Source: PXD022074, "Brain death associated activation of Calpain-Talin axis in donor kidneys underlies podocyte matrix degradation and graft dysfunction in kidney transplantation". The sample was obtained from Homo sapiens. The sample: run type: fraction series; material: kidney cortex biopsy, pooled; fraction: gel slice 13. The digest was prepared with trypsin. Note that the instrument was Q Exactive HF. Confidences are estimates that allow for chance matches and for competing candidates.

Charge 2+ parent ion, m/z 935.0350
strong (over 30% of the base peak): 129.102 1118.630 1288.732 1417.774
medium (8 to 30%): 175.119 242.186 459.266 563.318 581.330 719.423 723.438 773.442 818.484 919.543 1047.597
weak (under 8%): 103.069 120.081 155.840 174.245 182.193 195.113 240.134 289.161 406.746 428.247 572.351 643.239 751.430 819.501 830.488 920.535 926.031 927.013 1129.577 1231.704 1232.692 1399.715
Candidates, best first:
1. (pyro)-QVLKEGIAQTVFLGLNR (99%)
Modifications: cyclisation to pyroglutamate on the N-terminus
Formula: C85H141N23O24
Error: +1.9 ppm
Intensity explained: 71%
Backbone bonds with an ion: 13 of 16
From protein: Glutathione synthetase (GSS, P48637)
Residues: 109-125
Ion assignments: 120.081 = imm(F) | 175.119 = y1 | 242.186 = internal LK | 289.161 = y2 | 428.247 = internal LKEG | 459.266 = y4 | 563.318 = b5-18 | 572.351 = y5 | 581.330 = b5 | 719.423 = y6 | 723.438 = a7 | 751.430 = b7 | 773.442 = y14^2 | 818.484 = y7 | 919.543 = y8 | 926.031 = precursor-18^2 | 1047.597 = y9 | 1118.630 = y10 | 1231.704 = y11 | 1288.732 = y12 | 1417.774 = y13